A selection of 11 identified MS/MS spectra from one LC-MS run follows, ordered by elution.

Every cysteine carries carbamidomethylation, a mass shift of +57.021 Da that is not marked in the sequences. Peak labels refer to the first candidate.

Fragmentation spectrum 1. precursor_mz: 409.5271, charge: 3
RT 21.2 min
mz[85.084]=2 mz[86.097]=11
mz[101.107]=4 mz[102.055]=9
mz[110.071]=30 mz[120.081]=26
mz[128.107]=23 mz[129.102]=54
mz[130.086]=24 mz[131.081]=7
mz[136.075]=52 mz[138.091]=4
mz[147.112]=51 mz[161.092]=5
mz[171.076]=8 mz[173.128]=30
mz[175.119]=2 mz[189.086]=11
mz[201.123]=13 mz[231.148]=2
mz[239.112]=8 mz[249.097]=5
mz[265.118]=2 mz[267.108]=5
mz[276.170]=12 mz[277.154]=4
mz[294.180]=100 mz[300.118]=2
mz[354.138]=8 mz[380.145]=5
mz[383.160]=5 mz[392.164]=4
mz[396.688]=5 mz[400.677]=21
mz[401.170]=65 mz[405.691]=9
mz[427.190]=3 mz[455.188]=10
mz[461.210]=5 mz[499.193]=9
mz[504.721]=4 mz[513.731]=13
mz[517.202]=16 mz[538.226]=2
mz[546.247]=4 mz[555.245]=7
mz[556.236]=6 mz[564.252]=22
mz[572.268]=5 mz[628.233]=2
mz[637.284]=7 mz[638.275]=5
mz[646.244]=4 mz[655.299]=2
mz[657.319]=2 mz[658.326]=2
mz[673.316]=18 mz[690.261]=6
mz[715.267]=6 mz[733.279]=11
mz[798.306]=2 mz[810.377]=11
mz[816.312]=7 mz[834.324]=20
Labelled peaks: {"y1 +K": 147.112, "y2 +F": 294.180, "y4 +YD": 572.268, "y5 +T": 673.316, "y6 +H": 810.377, "y6(2+)": 405.691, "y8(2+) +SE": 513.731, "y9(2+) +T": 564.252, "b2 +VT": 201.123, "b6": 655.299, "y1-18": 129.102, "y1-17": 130.086, "y2-18": 276.170, "y2-17": 277.154, "y4-17": 555.245, "y6-18(2+)": 396.688, "y7-18(2+)": 461.210, "y8-18(2+)": 504.721, "b7-18(2+)": 400.677, "a2": 173.128, "int(TS-28)": 161.092, "int(TS-18)": 171.076, "int(TS)": 189.086, "int(HT)": 239.112, "int(EH-18)": 249.097, "int(TY)": 265.118, "int(EH)": 267.108, "int(SEH)": 354.138, "int(TYD)": 380.145, "int(TSEH)": 455.188, "int(HTYD)": 517.202, "imm K": 101.107, "imm E": 102.055, "imm H": 110.071, "imm F": 120.081, "imm Y": 136.075}
Match: VTSEHTYDFK (very high)

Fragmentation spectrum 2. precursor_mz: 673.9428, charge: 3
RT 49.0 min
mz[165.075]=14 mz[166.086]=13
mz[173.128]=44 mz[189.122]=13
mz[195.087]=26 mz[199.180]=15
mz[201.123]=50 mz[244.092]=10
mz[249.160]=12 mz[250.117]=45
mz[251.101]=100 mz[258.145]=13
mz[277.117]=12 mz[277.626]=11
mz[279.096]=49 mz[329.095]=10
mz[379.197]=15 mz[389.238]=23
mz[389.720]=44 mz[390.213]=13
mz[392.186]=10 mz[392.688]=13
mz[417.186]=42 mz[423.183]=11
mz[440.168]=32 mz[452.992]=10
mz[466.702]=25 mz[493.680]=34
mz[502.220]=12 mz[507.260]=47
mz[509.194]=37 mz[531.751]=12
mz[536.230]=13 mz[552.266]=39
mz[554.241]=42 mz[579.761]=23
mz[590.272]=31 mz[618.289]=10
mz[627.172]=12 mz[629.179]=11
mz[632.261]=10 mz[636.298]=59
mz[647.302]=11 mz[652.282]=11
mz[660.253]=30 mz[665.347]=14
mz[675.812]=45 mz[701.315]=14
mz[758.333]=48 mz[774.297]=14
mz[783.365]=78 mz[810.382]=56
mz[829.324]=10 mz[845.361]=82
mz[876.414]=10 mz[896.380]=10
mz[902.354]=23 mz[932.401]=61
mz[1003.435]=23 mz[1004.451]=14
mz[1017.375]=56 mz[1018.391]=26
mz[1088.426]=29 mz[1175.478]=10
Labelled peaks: {"y1 +F": 166.086, "y4 +GGH": 417.186, "y5 +H": 554.241, "y5(2+)": 277.626, "y6 +F": 701.315, "y7 +G": 758.333, "y8 +S": 845.361, "y8(2+)": 423.183, "y9 +S": 932.401, "y9(2+)": 466.702, "y10 +A": 1003.435, "y10(2+)": 502.220, "y12 +GD": 1175.478, "y14(2+) +GA": 652.282, "b5": 440.168, "b7 +GY": 660.253, "b9 +GG": 774.297, "b11 +AG": 902.354, "b12 +D": 1017.375, "b12(2+)": 509.194, "b13 +A": 1088.426, "a7": 632.261, "int(AGD)": 244.092}
Match: GMGGHGYGGAGDASSGFHGGHF (very high)

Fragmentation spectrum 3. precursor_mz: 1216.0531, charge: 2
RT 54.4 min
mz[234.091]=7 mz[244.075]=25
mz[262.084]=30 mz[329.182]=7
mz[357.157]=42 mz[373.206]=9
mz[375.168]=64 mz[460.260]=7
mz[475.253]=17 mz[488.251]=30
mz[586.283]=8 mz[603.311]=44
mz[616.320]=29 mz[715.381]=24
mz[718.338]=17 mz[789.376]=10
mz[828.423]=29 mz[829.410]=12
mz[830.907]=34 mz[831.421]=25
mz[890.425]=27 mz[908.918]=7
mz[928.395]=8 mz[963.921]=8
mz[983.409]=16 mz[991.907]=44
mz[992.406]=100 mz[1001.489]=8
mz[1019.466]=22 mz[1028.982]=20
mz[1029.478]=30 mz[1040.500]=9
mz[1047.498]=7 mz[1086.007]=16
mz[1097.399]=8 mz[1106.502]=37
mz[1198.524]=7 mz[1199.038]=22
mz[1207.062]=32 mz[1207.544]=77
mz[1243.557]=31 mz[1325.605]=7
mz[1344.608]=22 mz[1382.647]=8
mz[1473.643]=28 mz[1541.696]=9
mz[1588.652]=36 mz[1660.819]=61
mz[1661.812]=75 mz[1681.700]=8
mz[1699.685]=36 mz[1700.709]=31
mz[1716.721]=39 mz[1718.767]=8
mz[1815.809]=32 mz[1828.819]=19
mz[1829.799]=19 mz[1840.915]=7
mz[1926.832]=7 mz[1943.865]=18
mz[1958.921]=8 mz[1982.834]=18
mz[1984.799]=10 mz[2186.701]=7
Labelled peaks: {"y4": 475.253, "y5 +Q": 603.311, "y6 +D": 718.338, "y7 +A": 789.376, "y8 +T": 890.425, "y9 +E": 1019.466, "y10 +S": 1106.502, "y11 +H": 1243.557, "y12 +T": 1344.608, "y13 +E": 1473.643, "y14 +D": 1588.652, "y15 +Q": 1716.721, "y16 +V": 1815.809, "y17 +Q": 1943.865, "y18(2+) +L": 1028.982, "b2 +CT": 262.084, "b3 +I": 375.168, "b4 +L": 488.251, "b5 +Q": 616.320, "b6 +V": 715.381, "b11": 1325.605, "b13 +SE": 1541.696, "b16 +TAD": 1828.819, "y3-18": 329.182, "y5-17": 586.283, "y15-17": 1699.685, "y17-17": 1926.832, "y17-17(2+)": 963.921, "b2-18": 244.075, "b3-18": 357.157, "a2": 234.091, "a4": 460.260, "precursor-18(2+)": 1207.062, "precursor-17(2+)": 1207.544, "y18(2+) iso1": 1029.478}
Match: CTILQVQDETHSETADQQEAK (very high)

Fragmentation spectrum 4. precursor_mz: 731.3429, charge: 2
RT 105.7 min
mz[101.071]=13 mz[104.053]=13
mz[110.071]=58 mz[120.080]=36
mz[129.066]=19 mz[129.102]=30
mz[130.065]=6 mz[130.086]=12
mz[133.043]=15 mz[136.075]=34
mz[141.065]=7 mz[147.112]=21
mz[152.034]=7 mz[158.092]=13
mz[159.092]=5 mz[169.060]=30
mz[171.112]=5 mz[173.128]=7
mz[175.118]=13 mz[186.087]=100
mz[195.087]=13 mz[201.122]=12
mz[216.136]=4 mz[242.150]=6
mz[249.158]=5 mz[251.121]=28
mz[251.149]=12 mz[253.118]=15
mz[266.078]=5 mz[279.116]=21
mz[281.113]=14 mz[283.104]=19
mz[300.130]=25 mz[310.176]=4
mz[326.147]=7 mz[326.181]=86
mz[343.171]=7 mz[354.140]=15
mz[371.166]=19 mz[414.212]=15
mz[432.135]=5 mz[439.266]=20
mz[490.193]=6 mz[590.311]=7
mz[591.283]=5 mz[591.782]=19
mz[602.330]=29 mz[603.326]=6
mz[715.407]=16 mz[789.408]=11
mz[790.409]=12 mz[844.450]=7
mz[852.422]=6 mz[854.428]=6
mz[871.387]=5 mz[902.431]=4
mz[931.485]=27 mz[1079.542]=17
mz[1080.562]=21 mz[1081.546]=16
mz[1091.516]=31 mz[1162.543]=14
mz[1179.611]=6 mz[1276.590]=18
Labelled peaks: {"y3 +HGL": 326.181, "y4 +I": 439.266, "y5 +Y": 602.330, "y6 +I": 715.407, "y7 +E": 844.450, "y8 +S": 931.485, "y9 +C": 1091.516, "y10 +A": 1162.543, "y11 +N": 1276.590, "b2 +GQ": 186.087, "b3 +N": 300.130, "b4 +A": 371.166, "y2-18": 171.112, "b2-17": 169.060, "b3-17": 283.104, "b4-17": 354.140, "a2": 158.092, "a4": 343.171, "int(HG)": 195.087, "int(IH)": 251.149, "int(YIH)": 414.212, "int(CSEI)": 490.193, "imm Q": 101.071, "imm H": 110.071, "imm C(cam)": 133.043, "imm Y": 136.075}
Match: GQNACSEIYIHGL (very high)

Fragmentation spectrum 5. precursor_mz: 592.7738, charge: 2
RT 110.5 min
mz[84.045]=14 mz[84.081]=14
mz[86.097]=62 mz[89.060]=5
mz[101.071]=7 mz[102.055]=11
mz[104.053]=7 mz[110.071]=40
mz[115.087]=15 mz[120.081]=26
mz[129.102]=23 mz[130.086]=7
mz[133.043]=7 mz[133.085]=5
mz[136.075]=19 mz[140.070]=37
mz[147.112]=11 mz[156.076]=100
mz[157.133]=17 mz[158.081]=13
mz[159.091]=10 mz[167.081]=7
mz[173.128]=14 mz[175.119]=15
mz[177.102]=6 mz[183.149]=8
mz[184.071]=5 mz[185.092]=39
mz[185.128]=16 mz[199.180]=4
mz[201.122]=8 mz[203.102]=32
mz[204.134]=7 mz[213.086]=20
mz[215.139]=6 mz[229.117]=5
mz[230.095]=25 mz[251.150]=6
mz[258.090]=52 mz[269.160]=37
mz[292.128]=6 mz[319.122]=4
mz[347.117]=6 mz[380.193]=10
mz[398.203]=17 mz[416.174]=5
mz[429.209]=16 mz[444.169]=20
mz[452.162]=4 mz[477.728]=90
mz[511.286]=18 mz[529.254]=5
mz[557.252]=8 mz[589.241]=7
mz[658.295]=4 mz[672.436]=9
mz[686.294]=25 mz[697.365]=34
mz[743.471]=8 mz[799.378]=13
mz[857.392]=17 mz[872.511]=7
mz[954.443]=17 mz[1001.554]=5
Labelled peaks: {"y1 +H": 156.076, "y2 +I": 269.160, "y3 +E": 398.203, "y4 +I": 511.286, "y5 +W": 697.365, "y6 +C": 857.392, "y7 +P": 954.443, "y7(2+)": 477.728, "y2-18": 251.150, "y3-18": 380.193, "b2-18": 213.086, "a1": 102.055, "a2": 203.102, "int(PC-28)": 230.095, "int(PC)": 258.090, "int(CW-28)": 319.122, "int(CW)": 347.117, "int(WIE)": 429.209, "int(PCW)": 444.169, "int(PCWI)": 557.252, "int(CWIE)": 589.241, "int(PCWIE)": 686.294, "int(PCWIEI)": 799.378, "imm E-18": 84.045, "imm L/I": 86.097, "imm H": 110.071, "imm C(cam)": 133.043, "imm W": 159.091}
Match: ETPCWIEIH (very high)

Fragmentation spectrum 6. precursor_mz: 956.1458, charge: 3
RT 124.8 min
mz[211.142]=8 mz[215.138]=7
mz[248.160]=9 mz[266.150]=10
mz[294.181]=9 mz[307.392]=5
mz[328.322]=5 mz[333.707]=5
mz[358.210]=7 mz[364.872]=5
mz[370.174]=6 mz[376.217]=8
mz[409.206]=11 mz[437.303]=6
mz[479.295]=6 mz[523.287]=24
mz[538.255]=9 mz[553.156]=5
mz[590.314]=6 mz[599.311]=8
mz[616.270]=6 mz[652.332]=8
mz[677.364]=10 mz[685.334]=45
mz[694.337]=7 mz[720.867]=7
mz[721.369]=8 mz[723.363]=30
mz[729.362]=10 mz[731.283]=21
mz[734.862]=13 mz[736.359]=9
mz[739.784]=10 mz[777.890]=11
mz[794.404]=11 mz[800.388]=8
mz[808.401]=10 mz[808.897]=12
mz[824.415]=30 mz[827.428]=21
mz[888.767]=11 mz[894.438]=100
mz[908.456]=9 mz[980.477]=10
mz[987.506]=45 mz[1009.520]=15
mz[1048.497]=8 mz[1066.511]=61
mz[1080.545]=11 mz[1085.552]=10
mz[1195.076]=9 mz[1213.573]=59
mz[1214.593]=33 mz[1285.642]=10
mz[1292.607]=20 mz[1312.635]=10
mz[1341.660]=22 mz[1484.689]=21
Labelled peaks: {"y2 +TK": 248.160, "y3 +Q": 376.217, "y4 +F": 523.287, "y5 +E": 652.332, "y7 +AA": 794.404, "y8 +N": 908.456, "y10 +GT": 1066.511, "y11 +F": 1213.573, "y12 +V": 1312.635, "y14 +GD": 1484.689, "y24(2+)": 1292.607, "y25(3+) +P": 894.438, "b5": 479.295, "b7 +DE": 723.363, "b8 +T": 824.415, "b10 +GK": 1009.520, "b15(2+)": 777.890, "b16(2+) +V": 827.428, "y3-18": 358.210, "y10-18": 1048.497, "b3-17": 266.150, "int(PL)": 211.142, "int(PPV)": 294.181, "int(PPVD)": 409.206}
Match: GKPPVDETGKPLYGDVFGTNAAEFQTK (very high)

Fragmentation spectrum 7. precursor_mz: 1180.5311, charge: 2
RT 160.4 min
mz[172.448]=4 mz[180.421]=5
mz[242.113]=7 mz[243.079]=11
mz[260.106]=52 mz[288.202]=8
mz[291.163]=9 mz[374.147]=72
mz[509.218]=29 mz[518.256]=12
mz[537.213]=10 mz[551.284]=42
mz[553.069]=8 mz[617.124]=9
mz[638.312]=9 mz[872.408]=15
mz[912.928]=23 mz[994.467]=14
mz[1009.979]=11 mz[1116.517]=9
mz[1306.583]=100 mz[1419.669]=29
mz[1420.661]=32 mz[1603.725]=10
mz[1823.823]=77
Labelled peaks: {"y3 +GSK": 291.163, "y5 +PY": 551.284, "y6 +S": 638.312, "y8 +SF": 872.408, "y12": 1306.583, "y13 +L": 1419.669, "y17": 1823.823, "b2 +MQ": 260.106, "b3 +N": 374.147, "b4 +Y": 537.213, "b2-17": 243.079, "a4": 509.218, "int(PGS)": 242.113, "int(PGSYL)": 518.256, "y13 iso1": 1420.661}
Match: MQNYPGSYLPSSYSFSPYGSK (high)

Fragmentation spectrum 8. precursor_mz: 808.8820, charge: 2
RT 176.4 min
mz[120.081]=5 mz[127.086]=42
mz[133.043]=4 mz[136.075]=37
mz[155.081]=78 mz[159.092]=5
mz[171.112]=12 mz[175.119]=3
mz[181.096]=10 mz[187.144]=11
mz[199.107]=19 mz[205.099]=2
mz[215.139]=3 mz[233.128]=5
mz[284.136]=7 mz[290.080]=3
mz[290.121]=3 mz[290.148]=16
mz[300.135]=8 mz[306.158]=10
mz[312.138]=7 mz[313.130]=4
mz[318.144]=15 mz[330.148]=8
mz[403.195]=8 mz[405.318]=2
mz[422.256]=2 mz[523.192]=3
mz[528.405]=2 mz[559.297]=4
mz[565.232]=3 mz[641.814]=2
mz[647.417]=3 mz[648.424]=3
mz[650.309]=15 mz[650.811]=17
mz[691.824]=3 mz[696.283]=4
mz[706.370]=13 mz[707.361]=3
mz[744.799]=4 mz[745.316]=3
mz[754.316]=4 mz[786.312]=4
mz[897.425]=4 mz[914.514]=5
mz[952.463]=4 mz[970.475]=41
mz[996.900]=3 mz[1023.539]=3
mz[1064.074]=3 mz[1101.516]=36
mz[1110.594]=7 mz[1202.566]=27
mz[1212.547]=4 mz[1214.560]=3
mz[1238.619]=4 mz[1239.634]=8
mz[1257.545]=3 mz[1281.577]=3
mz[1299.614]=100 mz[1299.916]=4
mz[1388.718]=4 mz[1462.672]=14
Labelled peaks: {"y3 +PWT": 403.195, "y4 +R": 559.297, "y5 +F": 706.370, "y7 +YT": 970.475, "y8 +M": 1101.516, "y9 +T": 1202.566, "y10 +P": 1299.614, "y10(2+)": 650.309, "y11 +Y": 1462.672, "b2 +GP": 155.081, "b3 +Y": 318.144, "b10": 1214.560, "y7-18": 952.463, "b3-18": 300.135, "a2": 127.086, "a3": 290.148, "int(PT-28)": 171.112, "int(PT-18)": 181.096, "int(PT)": 199.107, "int(PW)": 284.136, "int(PTM-18)": 312.138, "int(PTM)": 330.148, "imm F": 120.081, "imm Y": 136.075, "imm W": 159.092, "y10(2+) iso1": 650.811}
Match: GPYPTMYTFRPWT (very high)

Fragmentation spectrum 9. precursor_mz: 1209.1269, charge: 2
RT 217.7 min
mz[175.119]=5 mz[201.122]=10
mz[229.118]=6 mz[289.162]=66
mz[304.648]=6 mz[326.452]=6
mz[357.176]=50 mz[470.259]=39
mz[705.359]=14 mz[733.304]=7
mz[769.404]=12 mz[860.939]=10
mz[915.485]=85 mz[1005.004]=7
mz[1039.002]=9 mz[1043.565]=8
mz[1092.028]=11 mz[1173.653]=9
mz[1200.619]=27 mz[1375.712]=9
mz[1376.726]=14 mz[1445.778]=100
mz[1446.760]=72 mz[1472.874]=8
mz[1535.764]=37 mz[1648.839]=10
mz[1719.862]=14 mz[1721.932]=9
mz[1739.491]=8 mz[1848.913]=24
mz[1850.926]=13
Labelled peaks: {"y1 +R": 175.119, "y2 +N": 289.162, "y6": 705.359, "y8 +PI": 915.485, "y9 +K": 1043.565, "y12 +GFQ": 1375.712, "y13 +C": 1535.764, "y14 +L": 1648.839, "y15 +A": 1719.862, "y16 +E": 1848.913, "b2 +DI": 229.118, "b3 +Q": 357.176, "b4 +L": 470.259, "b7 +VEA": 769.404, "a2": 201.122, "precursor-17(2+)": 1200.619, "y12 iso1": 1376.726}
Match: DIQLVEALCGFQKPISTLDNR (very high)

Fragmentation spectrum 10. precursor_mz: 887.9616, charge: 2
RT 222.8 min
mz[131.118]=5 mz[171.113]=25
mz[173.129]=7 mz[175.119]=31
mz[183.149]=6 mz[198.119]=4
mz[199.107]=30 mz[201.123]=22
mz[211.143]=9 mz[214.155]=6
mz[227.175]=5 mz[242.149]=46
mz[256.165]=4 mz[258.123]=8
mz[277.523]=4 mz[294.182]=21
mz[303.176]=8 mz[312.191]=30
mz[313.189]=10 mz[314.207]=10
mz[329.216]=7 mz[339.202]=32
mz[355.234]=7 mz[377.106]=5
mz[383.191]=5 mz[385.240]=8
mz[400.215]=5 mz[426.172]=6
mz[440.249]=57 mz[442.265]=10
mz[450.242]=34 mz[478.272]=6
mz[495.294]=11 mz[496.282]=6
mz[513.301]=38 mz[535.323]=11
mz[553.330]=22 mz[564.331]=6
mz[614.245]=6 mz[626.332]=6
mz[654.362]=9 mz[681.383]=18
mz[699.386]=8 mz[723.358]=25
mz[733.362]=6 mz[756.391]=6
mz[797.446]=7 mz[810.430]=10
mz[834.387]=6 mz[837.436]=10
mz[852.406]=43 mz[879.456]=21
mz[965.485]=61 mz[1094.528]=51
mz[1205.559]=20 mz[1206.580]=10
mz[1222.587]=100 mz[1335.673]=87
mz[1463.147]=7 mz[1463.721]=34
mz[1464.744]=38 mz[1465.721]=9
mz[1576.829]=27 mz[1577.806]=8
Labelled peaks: {"y1 +R": 175.119, "y2 +Q": 303.176, "y3 +F": 450.242, "y5 +CI": 723.358, "y6 +E": 852.406, "y7 +L": 965.485, "y8 +E": 1094.528, "y9 +Q": 1222.587, "y10 +L": 1335.673, "y11 +Q": 1463.721, "y12 +L": 1576.829, "y13(2+) +P": 837.436, "b2 +TP": 199.107, "b3 +L": 312.191, "b4 +Q": 440.249, "b5 +L": 553.330, "b6 +Q": 681.383, "b7 +E": 810.430, "y6-18": 834.387, "y9-17": 1205.559, "b3-18": 294.182, "b5-18": 535.323, "a2": 171.113, "precursor-17(2+)": 879.456, "int(PL-28)": 183.149, "int(PL)": 211.143, "int(LQ-28)": 214.155, "int(LQ)": 242.149, "int(PLQ)": 339.202, "int(LQL)": 355.234}
Match: TPLQLQELECIFQR (very high)

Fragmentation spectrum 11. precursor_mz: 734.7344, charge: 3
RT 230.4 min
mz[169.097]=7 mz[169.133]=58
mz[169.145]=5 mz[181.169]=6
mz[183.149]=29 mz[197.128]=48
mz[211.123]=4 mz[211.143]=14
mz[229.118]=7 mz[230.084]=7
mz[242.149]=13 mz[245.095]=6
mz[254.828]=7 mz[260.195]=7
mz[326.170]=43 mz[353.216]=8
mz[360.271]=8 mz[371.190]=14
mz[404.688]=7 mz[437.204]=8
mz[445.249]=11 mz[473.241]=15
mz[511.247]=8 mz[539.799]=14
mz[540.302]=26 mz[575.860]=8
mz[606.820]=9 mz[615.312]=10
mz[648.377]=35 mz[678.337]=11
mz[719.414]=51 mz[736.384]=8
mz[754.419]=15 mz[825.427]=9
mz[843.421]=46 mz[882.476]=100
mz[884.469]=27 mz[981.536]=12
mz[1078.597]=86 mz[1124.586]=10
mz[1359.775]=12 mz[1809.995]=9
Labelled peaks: {"y2 +LK": 260.195, "y6": 648.377, "y7 +A": 719.414, "y8 +Y": 882.476, "y9 +V": 981.536, "y10 +P": 1078.597, "y10(2+)": 539.799, "y13 +PIA": 1359.775, "b3 +AAV": 242.149, "b4 +E": 371.190, "b8": 843.421, "b11 +PIA": 1124.586, "b7-18": 678.337, "b8-18": 825.427, "int(AP)": 169.097, "int(PV-28)": 169.133, "int(PI-28)": 183.149, "int(PV)": 197.128, "int(PI)": 211.143, "int(VE)": 229.118, "int(VEP)": 326.170, "int(PIDF)": 473.241}
Match: AAVEPIDFPIAPVYAASMVLK (high)

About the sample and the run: The sample under study is from Homo sapiens. MS/MS fragmentation: HCD.